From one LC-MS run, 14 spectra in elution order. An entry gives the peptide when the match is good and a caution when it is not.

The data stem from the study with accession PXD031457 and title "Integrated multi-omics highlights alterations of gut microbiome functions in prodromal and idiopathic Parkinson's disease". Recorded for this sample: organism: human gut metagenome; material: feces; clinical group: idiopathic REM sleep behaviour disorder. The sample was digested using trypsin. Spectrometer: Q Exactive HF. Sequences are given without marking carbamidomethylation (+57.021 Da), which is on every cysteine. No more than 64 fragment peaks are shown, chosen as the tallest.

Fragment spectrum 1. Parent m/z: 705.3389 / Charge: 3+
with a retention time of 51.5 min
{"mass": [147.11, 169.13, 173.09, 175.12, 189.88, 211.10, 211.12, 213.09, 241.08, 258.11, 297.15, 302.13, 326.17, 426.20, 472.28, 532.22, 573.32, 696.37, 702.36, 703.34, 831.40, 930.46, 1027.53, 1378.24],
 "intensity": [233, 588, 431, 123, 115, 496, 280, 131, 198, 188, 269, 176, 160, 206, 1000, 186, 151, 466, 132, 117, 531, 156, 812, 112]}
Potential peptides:
1. TAETEPAQEQPVEETPVEK at M+2 - 0.99
Peak annotations: y4 = 472.28, y9 = 1027.53, y7 = 831.40, b2 = 173.09, int(PAQ) = 297.15, y1 = 147.11, int(EPAQ) = 426.20, int(QE) = 258.11, b5 = 532.22, b3 = 302.13, int(PVE) = 326.17, y8 = 930.46, y5 = 573.32, y6 = 702.36

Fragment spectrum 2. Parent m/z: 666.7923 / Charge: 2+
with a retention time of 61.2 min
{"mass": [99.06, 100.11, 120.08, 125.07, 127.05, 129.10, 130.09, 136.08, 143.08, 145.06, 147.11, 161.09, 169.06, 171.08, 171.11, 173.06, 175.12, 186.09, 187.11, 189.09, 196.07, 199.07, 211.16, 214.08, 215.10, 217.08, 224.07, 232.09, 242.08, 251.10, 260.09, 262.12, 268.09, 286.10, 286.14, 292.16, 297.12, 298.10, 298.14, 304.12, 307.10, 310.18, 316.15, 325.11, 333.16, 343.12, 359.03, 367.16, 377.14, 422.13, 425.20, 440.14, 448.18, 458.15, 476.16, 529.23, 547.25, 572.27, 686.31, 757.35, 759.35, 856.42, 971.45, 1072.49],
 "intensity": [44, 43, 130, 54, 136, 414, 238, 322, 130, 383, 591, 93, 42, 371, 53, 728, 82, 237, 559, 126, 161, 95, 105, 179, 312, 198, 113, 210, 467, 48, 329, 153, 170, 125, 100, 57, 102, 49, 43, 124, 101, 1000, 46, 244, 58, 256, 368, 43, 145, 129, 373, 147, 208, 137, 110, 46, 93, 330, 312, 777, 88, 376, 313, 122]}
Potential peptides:
1. DGSTDVANFDYK at M+1 - 0.99
Peak annotations: y2 = 310.18, y6 = 757.35, b2 = 173.06, y1 = 147.11, int(DV-CO) = 187.11, b3-H2O = 242.08, y1-H2O = 129.10, a2 = 145.06, y7 = 856.42, y3 = 425.20, int(ST-H2O) = 171.08, y4 = 572.27, b3 = 260.09, immonium Y = 136.08, y8 = 971.45, y5 = 686.31, int(DV) = 215.10, b4-H2O = 343.12, y1-NH3 = 130.09, int(AN) = 186.09, a3 = 232.09, int(ANFD) = 448.18, int(TD) = 217.08, int(NF) = 262.12, int(NFD) = 377.14, b5-H2O = 458.15, immonium F = 120.08, int(ST) = 189.09, int(STD-H2O) = 286.10, int(STD) = 304.12, y9 = 1072.49, b5 = 476.16, int(DVA) = 286.14, int(TD-H2O) = 199.07, int(ST-CO) = 161.09, int(ANF) = 333.16, y2-H2O = 292.16, int(VA) = 171.11, int(TDV) = 316.15, int(TDV-H2O) = 298.14

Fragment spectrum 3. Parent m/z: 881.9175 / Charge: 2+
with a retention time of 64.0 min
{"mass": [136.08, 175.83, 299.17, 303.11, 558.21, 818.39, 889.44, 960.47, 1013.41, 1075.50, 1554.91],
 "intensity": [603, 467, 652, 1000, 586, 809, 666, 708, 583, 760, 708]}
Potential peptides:
1. LANEIM[Oxidation]DAANNTGAS[Formyl]VK - 0.20
2. LANEIM[Oxidation]DAANNT[Formyl]GASVK - 0.15
The peaks do not settle the modification site.
Peak annotations (first sequence): y8 = 818.39, y11 = 1075.50, y10 = 960.47, y9 = 889.44, b3 = 299.17

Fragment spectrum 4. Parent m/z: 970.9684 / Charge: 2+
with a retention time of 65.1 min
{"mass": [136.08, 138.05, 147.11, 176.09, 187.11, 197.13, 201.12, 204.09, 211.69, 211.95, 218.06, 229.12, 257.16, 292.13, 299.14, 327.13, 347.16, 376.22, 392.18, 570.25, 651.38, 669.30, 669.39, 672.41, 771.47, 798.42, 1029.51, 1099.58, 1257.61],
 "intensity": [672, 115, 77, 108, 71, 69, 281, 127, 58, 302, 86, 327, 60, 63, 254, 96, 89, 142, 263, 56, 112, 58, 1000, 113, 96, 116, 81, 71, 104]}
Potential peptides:
1. DIYYQGTATEEPPVTQK at M+1 - 0.99
Peak annotations: y6 = 669.39, immonium Y = 136.08, b2 = 229.12, a2 = 201.12, b3 = 392.18, y3 = 376.22, y7 = 798.42, y6-H2O = 651.38, y12 = 1257.61, y1 = 147.11, y10 = 1099.58, int(PV) = 197.13, int(YQ) = 292.13, y2-H2O = 257.16

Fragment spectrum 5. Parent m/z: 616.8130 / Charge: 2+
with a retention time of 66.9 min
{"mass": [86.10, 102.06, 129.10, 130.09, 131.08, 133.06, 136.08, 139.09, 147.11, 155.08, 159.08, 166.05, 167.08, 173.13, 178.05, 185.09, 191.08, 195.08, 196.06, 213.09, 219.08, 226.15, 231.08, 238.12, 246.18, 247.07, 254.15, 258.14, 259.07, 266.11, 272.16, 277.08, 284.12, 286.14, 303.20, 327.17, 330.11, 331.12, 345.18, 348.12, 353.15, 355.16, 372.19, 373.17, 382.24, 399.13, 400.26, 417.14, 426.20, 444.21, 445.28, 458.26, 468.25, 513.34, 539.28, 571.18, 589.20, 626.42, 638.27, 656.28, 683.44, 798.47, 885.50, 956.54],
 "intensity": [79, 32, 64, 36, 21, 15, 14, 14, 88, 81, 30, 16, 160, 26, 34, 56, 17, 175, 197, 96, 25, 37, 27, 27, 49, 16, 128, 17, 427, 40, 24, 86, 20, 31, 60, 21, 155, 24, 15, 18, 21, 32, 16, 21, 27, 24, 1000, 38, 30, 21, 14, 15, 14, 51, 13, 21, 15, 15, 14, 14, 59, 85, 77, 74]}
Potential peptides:
1. EM[Oxidation]ASN[Deamidated]GLIPGVK - 0.99
Peak annotations: y4 = 400.26, b2-H2O = 259.07, b3-H2O = 330.11, int(PGV) = 254.15, b2-CH4SO = 213.09, y1 = 147.11, b2 = 277.08, y8 = 798.47, int(PG) = 155.08, immonium L/I = 86.10, y9 = 885.50, y10 = 956.54, y1-H2O = 129.10, y3 = 303.20, y7 = 683.44, y5 = 513.34, y2 = 246.18, b4-H2O = 417.14, y1-NH3 = 130.09, a1 = 102.06, int(N[Deamidated]GL) = 286.14, int(AS) = 159.08, y4-H2O = 382.24, int(M[Oxidation]A) = 219.08, int(SN[Deamidated]GL) = 373.17, int(AS-CO) = 131.08, b3-CH4SO = 284.12, b3 = 348.12, int(M[Oxidation]A-CO) = 191.08, y6 = 626.42, b6-H2O = 589.20

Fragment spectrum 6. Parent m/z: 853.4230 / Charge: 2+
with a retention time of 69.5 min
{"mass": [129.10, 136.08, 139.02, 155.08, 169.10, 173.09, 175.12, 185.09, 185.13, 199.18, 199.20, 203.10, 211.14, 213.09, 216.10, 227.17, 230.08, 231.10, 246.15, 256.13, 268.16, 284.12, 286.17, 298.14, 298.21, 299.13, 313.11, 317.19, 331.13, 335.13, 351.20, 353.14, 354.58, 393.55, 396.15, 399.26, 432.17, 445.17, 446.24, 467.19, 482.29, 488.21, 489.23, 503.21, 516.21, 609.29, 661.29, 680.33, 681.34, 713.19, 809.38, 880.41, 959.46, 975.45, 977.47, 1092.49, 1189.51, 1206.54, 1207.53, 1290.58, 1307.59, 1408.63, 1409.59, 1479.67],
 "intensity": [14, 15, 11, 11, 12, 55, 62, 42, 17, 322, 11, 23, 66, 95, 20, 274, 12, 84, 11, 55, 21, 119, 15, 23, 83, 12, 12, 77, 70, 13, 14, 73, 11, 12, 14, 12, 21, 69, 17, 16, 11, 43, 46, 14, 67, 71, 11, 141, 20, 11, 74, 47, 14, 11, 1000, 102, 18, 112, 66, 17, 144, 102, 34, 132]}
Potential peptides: unidentified

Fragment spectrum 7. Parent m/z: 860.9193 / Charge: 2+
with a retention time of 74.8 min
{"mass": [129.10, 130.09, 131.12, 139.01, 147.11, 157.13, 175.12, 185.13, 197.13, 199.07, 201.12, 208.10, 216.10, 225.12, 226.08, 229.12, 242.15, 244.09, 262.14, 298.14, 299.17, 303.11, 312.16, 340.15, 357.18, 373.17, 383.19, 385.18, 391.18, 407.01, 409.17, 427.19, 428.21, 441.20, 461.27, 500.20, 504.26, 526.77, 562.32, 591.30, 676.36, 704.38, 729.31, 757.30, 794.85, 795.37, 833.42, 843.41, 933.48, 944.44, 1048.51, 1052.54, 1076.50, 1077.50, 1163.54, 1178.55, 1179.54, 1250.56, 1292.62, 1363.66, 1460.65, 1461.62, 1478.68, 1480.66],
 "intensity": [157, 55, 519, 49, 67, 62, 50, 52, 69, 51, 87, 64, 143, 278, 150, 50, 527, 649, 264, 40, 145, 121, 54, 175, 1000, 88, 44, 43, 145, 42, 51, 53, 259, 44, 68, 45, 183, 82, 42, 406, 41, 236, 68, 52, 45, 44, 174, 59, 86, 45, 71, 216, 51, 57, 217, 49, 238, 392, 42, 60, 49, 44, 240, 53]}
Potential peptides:
1. LQDLSSNEELSLEDK at M+1 - 0.99
Peak annotations: b3 = 357.18, int(QD) = 244.09, b2 = 242.15, y5 = 591.30, y11 = 1250.56, b2-NH3 = 225.12, y2 = 262.14, y13 = 1478.68, y6 = 704.38, y10 = 1163.54, y4 = 504.26, b3-NH3 = 340.15, y7 = 833.42, y1-H2O = 129.10, y3 = 391.18, int(QD-CO) = 216.10, y3-H2O = 373.17, int(LS) = 201.12, y1 = 147.11, y12 = 1363.66, y9 isotope = 1077.50, y1-NH3 = 130.09, y9 = 1076.50, int(DL) = 229.12, y14-NH3²⁺ = 795.37

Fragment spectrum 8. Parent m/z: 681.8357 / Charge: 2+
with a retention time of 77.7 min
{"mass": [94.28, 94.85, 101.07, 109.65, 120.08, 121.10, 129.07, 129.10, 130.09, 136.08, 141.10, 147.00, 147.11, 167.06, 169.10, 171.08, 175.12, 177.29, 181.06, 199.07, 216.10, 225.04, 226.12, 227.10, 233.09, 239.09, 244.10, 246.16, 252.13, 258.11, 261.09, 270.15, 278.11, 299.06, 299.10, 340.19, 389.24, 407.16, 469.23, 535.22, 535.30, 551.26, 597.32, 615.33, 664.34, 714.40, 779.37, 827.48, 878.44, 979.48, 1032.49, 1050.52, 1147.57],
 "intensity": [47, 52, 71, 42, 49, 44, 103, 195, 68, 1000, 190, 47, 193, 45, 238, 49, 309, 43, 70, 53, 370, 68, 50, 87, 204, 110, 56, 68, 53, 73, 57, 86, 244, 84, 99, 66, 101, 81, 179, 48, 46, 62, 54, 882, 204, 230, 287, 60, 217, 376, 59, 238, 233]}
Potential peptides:
1. TNPATVDLNFDR - 0.99
Peak annotations: y8 = 979.48, b2 = 216.10, y1 = 175.12, y6 = 779.37, y9 = 1050.52, y10 = 1147.57, y7 = 878.44, y5 = 664.34, int(PAT) = 270.15, y4 = 551.26, int(PATVDL) = 597.32, b2-NH3 = 199.07, int(PAT-H2O) = 252.13, immonium F = 120.08

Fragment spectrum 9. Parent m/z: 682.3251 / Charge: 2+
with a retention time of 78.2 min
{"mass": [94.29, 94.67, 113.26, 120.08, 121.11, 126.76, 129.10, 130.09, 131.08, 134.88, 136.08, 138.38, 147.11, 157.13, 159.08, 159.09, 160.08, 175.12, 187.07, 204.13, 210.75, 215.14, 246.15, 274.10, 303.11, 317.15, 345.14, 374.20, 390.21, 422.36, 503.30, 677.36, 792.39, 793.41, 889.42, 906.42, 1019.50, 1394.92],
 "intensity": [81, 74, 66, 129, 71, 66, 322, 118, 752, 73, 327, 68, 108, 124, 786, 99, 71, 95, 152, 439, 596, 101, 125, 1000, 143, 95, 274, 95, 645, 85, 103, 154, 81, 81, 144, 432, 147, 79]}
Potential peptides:
1. SADALNDSSLWGK - 0.99
Peak annotations: b3 = 274.10, b2 = 159.08, a2 = 131.08, y3 = 390.21, y2 = 204.13, y8 = 906.42, y1-H2O = 129.10, b4 = 345.14, y6 = 677.36, int(AD) = 187.07, y1-NH3 = 130.09, y1 = 147.11, y4 = 503.30, immonium W = 159.09, a4 = 317.15, y7 = 792.39

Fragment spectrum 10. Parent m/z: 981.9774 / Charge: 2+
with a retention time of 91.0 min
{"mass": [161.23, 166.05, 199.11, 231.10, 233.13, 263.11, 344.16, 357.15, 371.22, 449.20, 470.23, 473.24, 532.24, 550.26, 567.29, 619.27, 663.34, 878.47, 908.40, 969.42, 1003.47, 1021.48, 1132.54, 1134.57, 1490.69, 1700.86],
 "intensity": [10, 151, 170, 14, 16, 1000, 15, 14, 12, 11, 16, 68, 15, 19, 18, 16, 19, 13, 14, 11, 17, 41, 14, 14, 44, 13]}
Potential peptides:
1. DDKPYTSTILGGQNPLPM[Oxidation] - 0.85
2. DDKPYTSTILGGQNPLP[Oxidation]M - 0.05
The peaks do not settle the modification site.
Peak annotations (first sequence): y2 = 263.11, y2-CH4SO = 199.11, y1 = 166.05, y4 = 473.24, b9 = 1021.48, int(PYTSTI) = 663.34, b9-H2O = 1003.47, b5 = 619.27, b10 = 1134.57, b8 = 908.40, int(GGQN) = 357.15, b16 = 1700.86, y9-CH4SO = 878.47, int(PYTS) = 449.20

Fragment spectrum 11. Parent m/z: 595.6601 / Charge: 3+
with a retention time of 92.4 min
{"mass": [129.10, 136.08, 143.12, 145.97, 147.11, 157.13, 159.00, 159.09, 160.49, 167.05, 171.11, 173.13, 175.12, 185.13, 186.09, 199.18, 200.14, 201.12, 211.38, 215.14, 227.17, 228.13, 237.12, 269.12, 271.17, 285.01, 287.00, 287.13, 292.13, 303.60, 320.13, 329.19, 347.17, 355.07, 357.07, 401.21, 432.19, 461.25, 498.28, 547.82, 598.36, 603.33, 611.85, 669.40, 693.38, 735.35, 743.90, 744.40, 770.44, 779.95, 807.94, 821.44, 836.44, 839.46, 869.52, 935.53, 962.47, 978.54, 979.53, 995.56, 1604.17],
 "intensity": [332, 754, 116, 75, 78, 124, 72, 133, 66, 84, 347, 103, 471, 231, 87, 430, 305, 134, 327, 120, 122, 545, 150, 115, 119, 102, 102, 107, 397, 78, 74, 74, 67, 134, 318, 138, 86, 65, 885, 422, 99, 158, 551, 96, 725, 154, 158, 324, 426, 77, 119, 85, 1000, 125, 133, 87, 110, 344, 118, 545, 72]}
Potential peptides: unidentified

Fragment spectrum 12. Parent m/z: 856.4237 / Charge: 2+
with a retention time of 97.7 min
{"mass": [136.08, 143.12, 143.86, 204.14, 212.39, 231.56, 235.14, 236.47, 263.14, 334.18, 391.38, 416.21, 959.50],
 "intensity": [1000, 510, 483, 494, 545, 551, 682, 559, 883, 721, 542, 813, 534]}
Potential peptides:
1. VYAVNFDGTLVDPDGK at M+2 - 0.60
Peak annotations: immonium Y = 136.08, b2 = 263.14, y4 = 416.21, b3 = 334.18, a2 = 235.14, y2 = 204.14

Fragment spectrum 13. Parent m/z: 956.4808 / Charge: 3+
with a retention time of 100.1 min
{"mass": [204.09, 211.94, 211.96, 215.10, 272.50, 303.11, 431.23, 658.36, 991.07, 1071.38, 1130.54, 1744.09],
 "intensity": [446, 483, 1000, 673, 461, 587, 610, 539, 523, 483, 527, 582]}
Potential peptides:
1. DVIANADGQVIIGEVNQDATGQNIQQR at M+1 - 0.30
2. DVVANAEGQVIIGEVNQDATGQNIQQR at M+1 - 0.30
Another sequence also explains some of the peaks.
Peak annotations (first sequence): b2 = 215.10, y3 = 431.23, y5 = 658.36, y10 = 1130.54

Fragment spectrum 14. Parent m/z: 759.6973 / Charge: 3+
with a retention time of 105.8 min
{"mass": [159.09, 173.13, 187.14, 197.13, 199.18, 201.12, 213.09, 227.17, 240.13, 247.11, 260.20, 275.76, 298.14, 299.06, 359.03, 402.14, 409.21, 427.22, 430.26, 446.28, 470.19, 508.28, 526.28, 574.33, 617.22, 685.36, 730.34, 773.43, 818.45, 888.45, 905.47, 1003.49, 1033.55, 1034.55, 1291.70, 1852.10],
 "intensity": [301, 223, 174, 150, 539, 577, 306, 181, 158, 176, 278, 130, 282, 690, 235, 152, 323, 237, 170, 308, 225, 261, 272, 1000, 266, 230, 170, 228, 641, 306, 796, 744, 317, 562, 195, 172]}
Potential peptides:
1. ETITVM[Oxidation]GPAEDLDDAQGAWLK at M+1 - 0.65
2. ETITVMGPSEDLDDAQGAWLK at M+1 - 0.15
3. ETITVMGP[Oxidation]AEDLDDAQGAWLK at M+1 - 0.05
Peak annotations (first sequence): y5 = 574.33, y9 = 1003.49, y3 = 446.28, b2-H2O = 213.09, y8 = 888.45, immonium W = 159.09, int(PAE) = 298.14, y2 = 260.20, b5-H2O = 526.28, b4-H2O = 427.22, y6-NH3 = 685.36, y7 = 773.43, b7-H2O = 730.34